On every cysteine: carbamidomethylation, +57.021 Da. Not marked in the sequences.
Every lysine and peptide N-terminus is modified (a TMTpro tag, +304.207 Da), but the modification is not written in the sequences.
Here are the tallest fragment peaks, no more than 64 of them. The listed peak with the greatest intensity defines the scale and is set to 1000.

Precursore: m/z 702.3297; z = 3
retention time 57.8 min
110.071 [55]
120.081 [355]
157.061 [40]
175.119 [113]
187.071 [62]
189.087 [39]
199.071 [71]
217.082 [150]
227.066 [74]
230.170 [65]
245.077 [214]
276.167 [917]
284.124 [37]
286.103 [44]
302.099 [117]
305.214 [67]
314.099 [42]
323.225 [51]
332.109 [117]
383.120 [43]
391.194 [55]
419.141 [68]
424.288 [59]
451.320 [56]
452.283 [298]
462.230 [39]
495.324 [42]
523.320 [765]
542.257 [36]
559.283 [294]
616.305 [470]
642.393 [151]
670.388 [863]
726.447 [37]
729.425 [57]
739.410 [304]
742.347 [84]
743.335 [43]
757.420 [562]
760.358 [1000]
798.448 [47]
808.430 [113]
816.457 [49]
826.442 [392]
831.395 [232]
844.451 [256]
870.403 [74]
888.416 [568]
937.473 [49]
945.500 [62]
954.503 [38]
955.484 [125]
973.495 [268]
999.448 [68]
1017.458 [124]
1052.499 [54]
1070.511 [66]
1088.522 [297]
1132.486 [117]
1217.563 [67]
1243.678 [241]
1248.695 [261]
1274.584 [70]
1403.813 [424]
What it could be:
1) FAFSSEDEGAGSGPADTR (near certain, 99%)
Modified residues: only the fixed ones | Molecular formula: C83[13C]7H134N22[15N]2O34 | Theoretical neutral mass: 2103.9670 Da | Mass error: +0.1 ppm | Matched intensity: 87% | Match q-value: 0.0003 | Protein's organism: Rattus norvegicus | Neutral mass: 2103.967 Da | Residues whose order the peaks leave open: G11-S12
Labelled peaks:
110.071 [55] [n/a]
120.081 [355] [imm. F]
157.061 [40] [n/a]
175.119 [113] [y1]
187.071 [62] [EG internal]
189.087 [39] [SE-CO internal]
199.071 [71] [SE-H2O internal]
217.082 [150] [SE internal]
227.066 [74] [ED-H2O internal]
230.170 [65] [n/a]
245.077 [214] [ED internal]
276.167 [917] [y2]
284.124 [37] [PAD internal]
286.103 [44] [n/a]
302.099 [117] [DEG internal]
305.214 [67] [intact tag]
314.099 [42] [SED-H2O internal]
323.225 [51] [n/a]
332.109 [117] [SED internal]
383.120 [43] [n/a]
391.194 [55] [y3]
419.141 [68] [SSED internal]
424.288 [59] [a1]
451.320 [56] [n/a]
452.283 [298] [b1]
462.230 [39] [y4]
495.324 [42] [a2]
523.320 [765] [b2]
542.257 [36] [y5-NH3]
559.283 [294] [y5]
616.305 [470] [y6]
642.393 [151] [a3]
670.388 [863] [b3]
726.447 [37] [n/a]
729.425 [57] [a4]
739.410 [304] [b4-H2O]
742.347 [84] [y8-H2O]
743.335 [43] [y8-NH3]
757.420 [562] [b4]
760.358 [1000] [y8]
798.448 [47] [n/a]
808.430 [113] [n/a]
816.457 [49] [a5]
826.442 [392] [b5-H2O]
831.395 [232] [y9]
844.451 [256] [b5]
870.403 [74] [y10-H2O]
888.416 [568] [y10]
937.473 [49] [n/a]
945.500 [62] [a6]
954.503 [38] [n/a]
955.484 [125] [b6-H2O]
973.495 [268] [b6]
999.448 [68] [y11-H2O]
1017.458 [124] [y11]
1052.499 [54] [n/a]
1070.511 [66] [b7-H2O]
1088.522 [297] [b7]
1132.486 [117] [y12]
1217.563 [67] [b8]
1243.678 [241] [n/a]
1248.695 [261] [n/a]
1274.584 [70] [b9]
1403.813 [424] [n/a]

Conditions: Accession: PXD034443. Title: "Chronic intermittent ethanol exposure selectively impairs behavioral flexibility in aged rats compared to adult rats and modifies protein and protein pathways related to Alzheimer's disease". Source species: Rattus norvegicus. Sample conditions: material: hippocampus; time: young adult (8 weeks old at start); tmt mix: ethanol gavage and water gavage rats; fraction: 18. The protease used was trypsin. The instrument used was Q Exactive HF.